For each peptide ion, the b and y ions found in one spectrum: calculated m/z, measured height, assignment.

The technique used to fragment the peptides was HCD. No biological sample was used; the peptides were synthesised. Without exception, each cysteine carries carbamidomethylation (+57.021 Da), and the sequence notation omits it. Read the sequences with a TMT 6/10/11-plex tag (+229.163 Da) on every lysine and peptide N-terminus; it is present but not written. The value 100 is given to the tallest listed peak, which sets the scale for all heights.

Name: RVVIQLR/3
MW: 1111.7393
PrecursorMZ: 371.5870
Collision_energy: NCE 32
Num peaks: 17
175.119 100 y1
193.639 44 b1^2
243.174 9 b2^2
265.176 4 y4^2
288.203 31 y2
292.708 16 b3^2
349.250 27 b4^2
386.271 4 b1
413.279 93 b5^2
416.262 89 y3
469.821 23 b6^2
529.346 75 y4
584.408 6 b3
628.414 24 y5
697.492 9 b4
727.482 18 y6
825.551 12 b5

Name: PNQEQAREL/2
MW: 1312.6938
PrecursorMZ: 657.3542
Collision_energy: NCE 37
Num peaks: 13
132.102 11 y1
441.266 34 b2
488.283 9 y4
527.286 100 b7^2
569.324 41 b3
591.807 38 b8^2
616.341 43 y5
698.367 87 b4
745.384 13 y6
826.426 59 b5
873.442 20 y7
897.463 46 b6
987.485 24 y8

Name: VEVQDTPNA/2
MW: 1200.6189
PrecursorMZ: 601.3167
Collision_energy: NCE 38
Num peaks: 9
204.098 20 y2
301.151 67 y3
329.239 14 b1
402.198 3 y4
458.281 42 b2
557.350 38 b3
685.408 25 b4
800.435 100 b5
901.483 33 b6

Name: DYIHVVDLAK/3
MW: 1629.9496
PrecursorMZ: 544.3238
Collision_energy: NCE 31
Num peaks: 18
345.197 1 b1
376.276 12 y1
379.705 100 b4^2
429.240 32 b5^2
447.313 23 y2
478.774 7 b6^2
505.813 2 y7^2
508.260 5 b2
536.287 39 b7^2
560.397 18 y3
592.829 4 b8^2
621.345 39 b3
628.348 2 b9^2
675.424 38 y4
758.403 12 b4
774.492 37 y5
857.472 1 b5
873.561 6 y6